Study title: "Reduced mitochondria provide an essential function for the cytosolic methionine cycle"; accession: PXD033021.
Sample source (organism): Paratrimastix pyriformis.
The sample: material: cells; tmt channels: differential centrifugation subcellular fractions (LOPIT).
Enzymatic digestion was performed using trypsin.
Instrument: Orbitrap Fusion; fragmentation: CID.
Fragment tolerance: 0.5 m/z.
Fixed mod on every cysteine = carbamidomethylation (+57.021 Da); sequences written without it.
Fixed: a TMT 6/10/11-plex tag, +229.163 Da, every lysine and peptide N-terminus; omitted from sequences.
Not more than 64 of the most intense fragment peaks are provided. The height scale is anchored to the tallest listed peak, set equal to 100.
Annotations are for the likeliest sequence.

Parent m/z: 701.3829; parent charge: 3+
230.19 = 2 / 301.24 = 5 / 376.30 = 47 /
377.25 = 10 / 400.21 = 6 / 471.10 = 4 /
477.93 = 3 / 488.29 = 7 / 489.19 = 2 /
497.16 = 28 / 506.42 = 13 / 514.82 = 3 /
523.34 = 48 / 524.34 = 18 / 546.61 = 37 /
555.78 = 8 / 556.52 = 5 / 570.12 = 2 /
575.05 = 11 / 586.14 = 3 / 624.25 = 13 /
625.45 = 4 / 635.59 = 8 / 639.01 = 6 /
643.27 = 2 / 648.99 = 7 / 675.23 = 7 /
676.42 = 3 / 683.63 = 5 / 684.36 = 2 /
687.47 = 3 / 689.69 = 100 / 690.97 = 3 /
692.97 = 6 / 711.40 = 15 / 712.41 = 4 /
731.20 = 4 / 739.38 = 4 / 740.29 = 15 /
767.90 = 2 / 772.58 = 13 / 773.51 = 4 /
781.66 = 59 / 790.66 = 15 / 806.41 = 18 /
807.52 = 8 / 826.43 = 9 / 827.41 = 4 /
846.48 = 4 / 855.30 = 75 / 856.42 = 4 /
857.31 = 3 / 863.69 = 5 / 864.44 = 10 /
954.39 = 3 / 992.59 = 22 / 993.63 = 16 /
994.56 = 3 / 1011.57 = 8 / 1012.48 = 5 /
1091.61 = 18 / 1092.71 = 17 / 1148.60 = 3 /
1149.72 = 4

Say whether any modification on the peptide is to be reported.
The answer is no.

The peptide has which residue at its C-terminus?
Lysine (K)

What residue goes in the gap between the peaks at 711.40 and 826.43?
Observed 115.03, residue mass 115.03, matched to aspartate (D).

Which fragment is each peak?
| m/z | ion |
|---|---|
| 376.30 | y1 +K |
| 523.34 | y2 +F |
| 624.25 | y3 +T |
| 711.40 | y4 +S |
| 826.43 | y5 +D |
| 1011.57 | y7 +GQ |
| 506.42 | y7 2+ |
| 555.78 | y8 2+ +V |
| 648.99 | y9 2+ +W |
| 806.41 | b5 |
| 992.59 | b6 +W |
| 1091.61 | b7 +V |
| 546.61 | b7 2+ |
| 1148.60 | b8 +G |
| 575.05 | b8 2+ |
| 639.01 | b9 2+ +Q |
| 740.29 | b11 2+ +DS |
| 790.66 | b12 2+ +T |
| 781.66 | b12-H2O 2+ |
| 855.30 | b13-H2O 2+ |
| 301.24 | a1 |
| 497.16 | y7-H2O 2+ or b6 2+ |
| 377.25 | y1 isotope |
| 524.34 | y2 isotope |
| 712.41 | y4 isotope |
| 807.52 | b5 isotope |
| 827.41 | y5 isotope |
| 993.63 | b6 isotope |
| 1012.48 | y7 isotope |

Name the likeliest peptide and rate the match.
- VLNSYWVGQDSTFK	almost certain